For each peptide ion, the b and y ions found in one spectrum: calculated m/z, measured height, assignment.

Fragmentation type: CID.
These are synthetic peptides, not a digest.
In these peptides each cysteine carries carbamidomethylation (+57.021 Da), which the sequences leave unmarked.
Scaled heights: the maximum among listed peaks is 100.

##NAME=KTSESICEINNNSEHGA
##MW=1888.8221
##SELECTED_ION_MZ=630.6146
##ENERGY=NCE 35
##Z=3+
mz:230.150; rel:1; assignment:b2
mz:267.132; rel:1; assignment:b5²⁺
mz:284.135; rel:6; assignment:y3
mz:317.182; rel:1; assignment:b3
mz:323.674; rel:2; assignment:b6²⁺
mz:364.652; rel:6; assignment:y7²⁺
mz:403.689; rel:9; assignment:b7²⁺
mz:413.178; rel:19; assignment:y4
mz:421.673; rel:24; assignment:y8²⁺
mz:446.225; rel:8; assignment:b4
mz:468.211; rel:26; assignment:b8²⁺
mz:478.215; rel:18; assignment:y9²⁺
mz:500.210; rel:34; assignment:y5
mz:524.753; rel:45; assignment:b9²⁺
mz:533.257; rel:9; assignment:b5
mz:542.736; rel:4; assignment:y10²⁺
mz:581.774; rel:35; assignment:b10²⁺
mz:614.253; rel:56; assignment:y6
mz:622.752; rel:17; assignment:y11²⁺
mz:638.796; rel:9; assignment:b11²⁺
mz:646.341; rel:38; assignment:b6
mz:679.294; rel:4; assignment:y12²⁺
mz:695.817; rel:31; assignment:b12²⁺
mz:722.810; rel:8; assignment:y13²⁺
mz:728.296; rel:41; assignment:y7
mz:739.333; rel:10; assignment:b13²⁺
mz:787.331; rel:2; assignment:y14²⁺
mz:803.854; rel:7; assignment:b14²⁺
mz:806.371; rel:13; assignment:b7
mz:830.847; rel:2; assignment:y15²⁺
mz:842.339; rel:100; assignment:y8
mz:872.384; rel:17; assignment:b15²⁺
mz:881.371; rel:5; assignment:y16²⁺
mz:900.894; rel:3; assignment:b16²⁺
mz:935.414; rel:51; assignment:b8
mz:955.423; rel:10; assignment:y9
mz:1048.498; rel:22; assignment:b9
mz:1084.465; rel:4; assignment:y10
mz:1162.541; rel:4; assignment:b10
mz:1244.496; rel:1; assignment:y11
mz:1276.584; rel:1; assignment:b11
mz:1390.627; rel:1; assignment:b12
mz:1573.655; rel:1; assignment:y14
$$$$

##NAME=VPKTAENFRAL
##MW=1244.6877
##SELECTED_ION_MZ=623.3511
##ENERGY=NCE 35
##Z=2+
mz:197.128; rel:2; assignment:b2
mz:203.139; rel:1; assignment:y2
mz:310.679; rel:1; assignment:y5²⁺
mz:325.223; rel:11; assignment:b3
mz:359.240; rel:3; assignment:y3
mz:375.201; rel:1; assignment:y6²⁺
mz:426.271; rel:5; assignment:b4
mz:444.235; rel:1; assignment:b8²⁺
mz:461.243; rel:1; assignment:y8²⁺
mz:497.308; rel:5; assignment:b5
mz:506.309; rel:3; assignment:y4
mz:522.285; rel:9; assignment:b9²⁺
mz:525.291; rel:73; assignment:y9²⁺
mz:557.804; rel:13; assignment:b10²⁺
mz:573.817; rel:100; assignment:y10²⁺
mz:620.352; rel:1; assignment:y5
mz:626.351; rel:1; assignment:b6
mz:740.394; rel:1; assignment:b7
mz:749.394; rel:13; assignment:y6
mz:820.431; rel:24; assignment:y7
mz:887.462; rel:1; assignment:b8
mz:921.479; rel:41; assignment:y8
mz:1049.574; rel:10; assignment:y9
mz:1114.600; rel:1; assignment:b10
mz:1146.627; rel:1; assignment:y10
$$$$

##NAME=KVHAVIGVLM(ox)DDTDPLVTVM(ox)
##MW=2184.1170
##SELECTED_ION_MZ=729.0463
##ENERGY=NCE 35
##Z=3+
mz:228.171; rel:1; assignment:b2
mz:265.122; rel:3; assignment:y2
mz:268.171; rel:1; assignment:b5²⁺
mz:353.224; rel:1; assignment:b7²⁺
mz:365.230; rel:1; assignment:b3
mz:366.169; rel:6; assignment:y3
mz:402.758; rel:3; assignment:b8²⁺
mz:436.267; rel:1; assignment:b4
mz:459.300; rel:2; assignment:b9²⁺
mz:465.238; rel:2; assignment:y4
mz:532.818; rel:5; assignment:b10²⁺
mz:535.335; rel:1; assignment:b5
mz:578.322; rel:1; assignment:y5
mz:590.331; rel:3; assignment:b11²⁺
mz:647.845; rel:4; assignment:b12²⁺
mz:648.419; rel:4; assignment:b6
mz:675.375; rel:4; assignment:y6
mz:698.369; rel:4; assignment:b13²⁺
mz:755.882; rel:10; assignment:b14²⁺
mz:790.401; rel:1; assignment:y7
mz:804.409; rel:4; assignment:b15²⁺
mz:804.509; rel:4; assignment:b8
mz:860.951; rel:9; assignment:b16²⁺
mz:891.449; rel:1; assignment:y8
mz:910.485; rel:53; assignment:b17²⁺
mz:917.593; rel:2; assignment:b9
mz:961.009; rel:26; assignment:b18²⁺
mz:979.484; rel:2; assignment:y18²⁺
mz:1006.476; rel:1; assignment:y9
mz:1010.543; rel:100; assignment:b19²⁺
mz:1064.629; rel:1; assignment:b10
mz:1121.503; rel:1; assignment:y10
mz:1179.655; rel:1; assignment:b11
mz:1268.538; rel:1; assignment:y11
mz:1294.682; rel:1; assignment:b12
mz:1381.623; rel:1; assignment:y12
mz:1395.730; rel:1; assignment:b13
mz:1510.757; rel:1; assignment:b14
$$$$

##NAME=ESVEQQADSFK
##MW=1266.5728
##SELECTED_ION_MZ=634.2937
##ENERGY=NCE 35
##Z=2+
mz:217.082; rel:2; assignment:b2
mz:294.181; rel:16; assignment:y2
mz:316.150; rel:3; assignment:b3
mz:348.172; rel:1; assignment:y6²⁺
mz:381.213; rel:48; assignment:y3
mz:412.201; rel:6; assignment:y7²⁺
mz:445.193; rel:9; assignment:b4
mz:476.722; rel:18; assignment:y8²⁺
mz:496.240; rel:65; assignment:y4
mz:526.256; rel:29; assignment:y9²⁺
mz:567.277; rel:81; assignment:y5
mz:569.772; rel:6; assignment:y10²⁺
mz:573.251; rel:7; assignment:b5
mz:695.336; rel:100; assignment:y6
mz:701.310; rel:6; assignment:b6
mz:772.347; rel:7; assignment:b7
mz:823.394; rel:90; assignment:y7
mz:887.374; rel:13; assignment:b8
mz:952.437; rel:49; assignment:y8
mz:974.406; rel:4; assignment:b9
mz:1051.505; rel:12; assignment:y9
mz:1121.475; rel:4; assignment:b10
mz:1138.537; rel:1; assignment:y10
$$$$